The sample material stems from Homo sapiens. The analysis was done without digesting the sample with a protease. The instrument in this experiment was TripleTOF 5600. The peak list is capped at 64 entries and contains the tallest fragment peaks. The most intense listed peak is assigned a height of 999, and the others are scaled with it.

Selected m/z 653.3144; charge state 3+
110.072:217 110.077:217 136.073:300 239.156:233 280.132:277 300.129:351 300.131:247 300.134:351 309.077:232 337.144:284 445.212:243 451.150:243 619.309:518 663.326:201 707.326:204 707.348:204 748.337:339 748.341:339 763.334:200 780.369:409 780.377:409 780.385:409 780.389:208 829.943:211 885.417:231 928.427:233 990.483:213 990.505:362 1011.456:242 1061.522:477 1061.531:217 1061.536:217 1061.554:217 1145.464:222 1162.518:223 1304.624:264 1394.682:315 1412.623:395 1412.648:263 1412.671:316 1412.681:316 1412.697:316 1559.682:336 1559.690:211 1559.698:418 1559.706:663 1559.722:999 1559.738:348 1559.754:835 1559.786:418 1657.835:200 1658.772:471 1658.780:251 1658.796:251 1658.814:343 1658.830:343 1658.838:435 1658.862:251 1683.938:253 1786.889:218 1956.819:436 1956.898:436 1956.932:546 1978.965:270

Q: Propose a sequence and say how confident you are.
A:
1. GNQVFSYTANKEIRTDD	very high

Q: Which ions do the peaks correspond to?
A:
- 619.309: y5
- 748.341: y6 +E
- 990.483: y8 +NK
- 1061.522: y9 +A
- 663.326: y11(2+) +YT
- 1412.671: y12 +S
- 1559.738: y13 +F
- 780.369: y13(2+)
- 1658.796: y14 +V
- 1786.889: y15 +Q
- 300.131: b3 +GNQ
- 1394.682: y12-H2O
- 885.417: y15-NH3(2+)
- 136.073: immonium Y

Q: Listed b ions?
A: b3.

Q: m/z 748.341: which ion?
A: That peak, m/z 748.341, is y6: the last 6 residues (EIRTDD), charge 1+.

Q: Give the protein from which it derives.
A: Polypeptide N-acetylgalactosaminyltransferase 1 (GALNT1, Q10472), residues 464 to 480.

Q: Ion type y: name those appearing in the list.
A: y5, y6, y8, y9, y11, y12, y13, y14 and y15.